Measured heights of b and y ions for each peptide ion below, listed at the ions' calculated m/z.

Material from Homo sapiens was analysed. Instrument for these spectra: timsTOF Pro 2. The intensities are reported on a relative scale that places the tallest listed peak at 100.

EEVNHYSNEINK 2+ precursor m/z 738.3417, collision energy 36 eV
```
1346.634 : 8 = y11
1329.571 : 19 = b11
1217.591 : 8 = y10
1215.528 : 43 = b10
1102.444 : 14 = b9
1004.480 : 39 = y8
973.401 : 36 = b8
867.421 : 100 = y7
772.326 : 54 = b6
704.357 : 49 = y6
609.263 : 43 = b5
503.282 : 19 = y4
374.240 : 51 = y3
261.156 : 52 = y2
```

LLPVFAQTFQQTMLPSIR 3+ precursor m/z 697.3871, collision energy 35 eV
```
1321.693 : 34 = y11
1220.646 : 40 = y10
1073.577 : 30 = y9
945.519 : 82 = y8
932.493 : 100 = y16^2+
870.508 : 9 = b8
817.460 : 36 = y7
716.412 : 56 = y6
585.372 : 73 = y5
472.288 : 53 = y4
423.297 : 60 = b4
```

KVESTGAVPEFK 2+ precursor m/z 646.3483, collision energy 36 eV
```
1163.594 : 46 = y11
1145.584 : 39 = b11
1064.526 : 85 = y10
998.515 : 59 = b10
935.483 : 55 = y9
869.473 : 47 = b9
848.451 : 77 = y8
772.420 : 78 = b8
673.352 : 82 = b7
619.345 : 60 = y5
520.277 : 98 = y4
357.213 : 100 = b3
```

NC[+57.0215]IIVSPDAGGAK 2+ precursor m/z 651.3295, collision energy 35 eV
```
1027.578 : 29 = y11
914.494 : 69 = y10
801.410 : 36 = y9
784.402 : 39 = b7
702.342 : 39 = y8
687.349 : 34 = b6
615.310 : 81 = y7
501.249 : 55 = b4
403.230 : 45 = y5
388.165 : 71 = b3
332.193 : 55 = y4
275.081 : 100 = b2
```

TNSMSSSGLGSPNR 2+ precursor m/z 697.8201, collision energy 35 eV
```
1179.542 : 36 = y12
1092.510 : 23 = y11
961.470 : 23 = y10
874.438 : 37 = y9
787.406 : 34 = y8
700.374 : 17 = y7
695.266 : 18 = b7
643.352 : 9 = y6
530.268 : 54 = y5
521.202 : 17 = b5
473.247 : 20 = y4
386.215 : 40 = y3
303.130 : 53 = b3
216.098 : 100 = b2
```

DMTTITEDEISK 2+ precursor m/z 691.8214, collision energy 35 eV
```
1035.521 : 9 = y9
934.473 : 64 = y8
821.389 : 41 = y7
720.341 : 51 = y6
591.298 : 67 = y5
562.254 : 23 = b5
449.170 : 100 = b4
247.075 : 69 = b2
```